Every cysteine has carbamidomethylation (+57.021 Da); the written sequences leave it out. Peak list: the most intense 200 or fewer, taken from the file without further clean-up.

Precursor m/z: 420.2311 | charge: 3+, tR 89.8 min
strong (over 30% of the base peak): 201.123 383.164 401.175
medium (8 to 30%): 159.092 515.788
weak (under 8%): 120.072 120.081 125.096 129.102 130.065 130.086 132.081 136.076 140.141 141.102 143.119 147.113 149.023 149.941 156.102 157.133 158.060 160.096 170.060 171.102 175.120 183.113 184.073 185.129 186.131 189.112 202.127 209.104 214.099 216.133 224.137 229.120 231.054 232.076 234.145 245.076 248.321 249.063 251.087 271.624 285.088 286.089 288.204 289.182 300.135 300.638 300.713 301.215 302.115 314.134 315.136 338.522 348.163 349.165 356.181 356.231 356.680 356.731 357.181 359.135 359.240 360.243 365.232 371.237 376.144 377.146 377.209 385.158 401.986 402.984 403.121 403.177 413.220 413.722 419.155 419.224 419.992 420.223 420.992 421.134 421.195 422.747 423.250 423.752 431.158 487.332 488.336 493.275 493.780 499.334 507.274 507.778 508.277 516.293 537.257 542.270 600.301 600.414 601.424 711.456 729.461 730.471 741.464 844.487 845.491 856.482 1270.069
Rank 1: DIWDELKALR
Posterior probability: 99%
Modifications: none | Molecular formula: C57H91N15O17 | Cleavages seen: 8 of 9 | Organism: Dicentrarchus labrax | Observed mass: 1257.671 Da | Residues the ladder does not order: D1-I2
Assigned peaks:
imm. W 159.092
imm. W isotope 160.096
y1 175.120
a2 201.123
a2 isotope 202.127
b2 229.120
y2 288.204
y5++ 300.713
y5++ isotope 301.215
y6-H2O++ 356.231
y6-H2O++ isotope 356.731
y3 359.240
y3 isotope 360.243
y6++ 365.232
y7++ 422.747
y7++ isotope 423.250
y7++ 2nd isotope 423.752
internal WDE 431.158
y4 487.332
y4 isotope 488.336
y8-NH3++ 507.274
y8-NH3++ isotope 507.778
y8-NH3++ 2nd isotope 508.277
y8++ 515.788
y8++ isotope 516.293
y5 600.414
y6-H2O 711.456
y6 729.461
y6 isotope 730.471
y7 844.487
y7 isotope 845.491

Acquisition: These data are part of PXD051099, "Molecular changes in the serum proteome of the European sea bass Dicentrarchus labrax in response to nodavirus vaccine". The sample was obtained from Dicentrarchus labrax. Sample conditions: material: blood serum. Enzymatic digestion was performed using trypsin. MS used: Orbitrap Exploris 480.